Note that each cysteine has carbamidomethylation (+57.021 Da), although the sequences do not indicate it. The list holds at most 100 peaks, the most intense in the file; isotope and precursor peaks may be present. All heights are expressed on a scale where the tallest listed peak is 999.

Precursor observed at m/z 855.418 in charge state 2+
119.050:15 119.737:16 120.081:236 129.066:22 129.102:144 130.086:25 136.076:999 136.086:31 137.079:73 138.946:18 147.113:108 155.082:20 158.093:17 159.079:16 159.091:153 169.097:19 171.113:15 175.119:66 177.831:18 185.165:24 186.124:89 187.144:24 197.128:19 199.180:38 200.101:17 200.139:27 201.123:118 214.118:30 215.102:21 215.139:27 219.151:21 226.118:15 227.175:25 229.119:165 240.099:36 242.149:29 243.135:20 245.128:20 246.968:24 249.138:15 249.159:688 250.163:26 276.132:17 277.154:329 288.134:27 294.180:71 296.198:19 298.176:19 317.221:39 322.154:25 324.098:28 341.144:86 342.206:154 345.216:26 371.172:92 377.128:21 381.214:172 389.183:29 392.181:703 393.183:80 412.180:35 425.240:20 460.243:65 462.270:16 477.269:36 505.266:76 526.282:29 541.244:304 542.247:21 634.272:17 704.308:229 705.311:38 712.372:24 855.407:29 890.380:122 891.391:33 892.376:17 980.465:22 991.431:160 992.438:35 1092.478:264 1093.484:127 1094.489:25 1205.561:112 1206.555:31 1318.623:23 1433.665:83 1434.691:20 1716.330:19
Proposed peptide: YLDLLTTWYCSFK
Match confidence: 0.99
Competing matches: -
Modifications: only the fixed ones | Molecular formula: C82H116N16O22S | Calculated monoisotopic mass: 1708.8171 Da | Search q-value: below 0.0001 | Organism: Homo sapiens | Residues the ladder does not order: Y1-L2
Fragment annotation:
mz,ion
136.076,imm. Y
392.181,b3
249.159,a2
277.154,b2
541.244,y4
1092.478,y8
120.081,imm. F
704.308,y5
381.214,y3
229.119,int(LD)
991.431,y7
159.091,imm. W
129.102,y1-H2O
1093.484,y8 isotope
890.380,y6
201.123,int(LD-CO)
1205.561,y9
147.113,y1
371.172,int(TTW-H2O)
1433.665,y11
393.183,b3 isotope
505.266,b4
137.079,imm. Y isotope
294.180,y2
705.311,y5 isotope
199.180,int(LL-CO)
477.269,a4
992.438,y7 isotope
1206.555,y9 isotope
389.183,int(TTW)
324.098,int(YC)
288.134,int(TW)
215.139,int(LT)
250.163,a2 isotope
130.086,y1-NH3
1094.489,y8 2nd isotope
227.175,int(LL)
187.144,int(LT-CO)
542.247,y4 isotope
197.128,int(LT-H2O)

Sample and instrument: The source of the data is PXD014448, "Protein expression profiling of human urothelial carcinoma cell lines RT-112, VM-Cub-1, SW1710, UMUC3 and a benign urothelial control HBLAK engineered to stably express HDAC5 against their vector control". Sample source (organism): Homo sapiens. Cells lysed in urea/thiourea/CHAPS buffer, proteins stacked in acrylamide gel, in-gel trypsin digestion; label-free LC-MS on Ultimate 3000 RSLC with 2 h gradient and Q Exactive Plus, data-dependent top10; MaxQuant LFQ. The sample: strain: RT-112; material: cultured cells; genotype: HDAC5 overexpression (lentiviral); health: urothelial carcinoma; medium: DMEM GlutaMAX with 10% fetal calf serum. Cleavage enzyme: trypsin. MS2 fragmentation method: HCD.